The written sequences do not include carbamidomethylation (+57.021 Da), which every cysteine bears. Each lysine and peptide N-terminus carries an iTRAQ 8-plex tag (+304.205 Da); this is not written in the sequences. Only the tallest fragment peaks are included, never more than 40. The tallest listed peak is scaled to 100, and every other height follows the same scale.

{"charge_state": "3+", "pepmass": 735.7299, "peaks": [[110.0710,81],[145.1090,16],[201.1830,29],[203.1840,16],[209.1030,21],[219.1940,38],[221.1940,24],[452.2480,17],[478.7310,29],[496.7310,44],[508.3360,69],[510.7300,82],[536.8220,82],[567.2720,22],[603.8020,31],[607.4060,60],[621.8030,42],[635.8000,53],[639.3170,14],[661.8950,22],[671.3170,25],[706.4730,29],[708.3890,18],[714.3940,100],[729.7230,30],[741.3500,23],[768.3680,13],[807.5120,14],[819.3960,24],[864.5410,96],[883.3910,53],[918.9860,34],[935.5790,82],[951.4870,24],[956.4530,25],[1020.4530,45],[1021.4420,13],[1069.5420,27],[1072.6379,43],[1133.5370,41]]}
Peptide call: M(+15.99)CGVDHIHAGTVVGK
Probability: 0.99
Modified residues: oxidation on M1; Chemical formula: C80[13C]14H157N27[15N]2O27S2; Monoisotopic mass: 2204.1656 Da; Share of listed intensity explained: 76%; Bond coverage: 11 of 14; Protein match: Ribulose bisphosphate carboxylase large chain (rbcL, Q9TK52); Order not shown by the fragments: C2-V4, G14-K15
Peak identities:
  714.3940 precursor-CH4SO^3
  864.5410 y6
  510.7300 b6^2
  536.8220 y8^2
  935.5790 y7
  110.0710 immonium H
  508.3360 y2
  607.4060 y3
  635.8000 b8^2
  883.3910 b5
  1020.4530 b6
  1072.6379 y8
  1133.5370 b7
  729.7230 precursor-H2O^3
  706.4730 y4
  1069.5420 b7-CH4SO
  956.4530 b6-CH4SO
  671.3170 b9^2
  819.3960 b5-CH4SO
  741.3500 b11-H2O^2
  661.8950 y10^2
  567.2720 b7^2
  209.1030 HA internal
  452.2480 b1
  807.5120 y5
  768.3680 b4

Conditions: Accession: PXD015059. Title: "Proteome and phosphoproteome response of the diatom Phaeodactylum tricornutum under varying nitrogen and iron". The sample was obtained from Phaeodactylum tricornutum. Sample details: material: cells. Cleaved with trypsin. Run on LTQ Orbitrap Velos.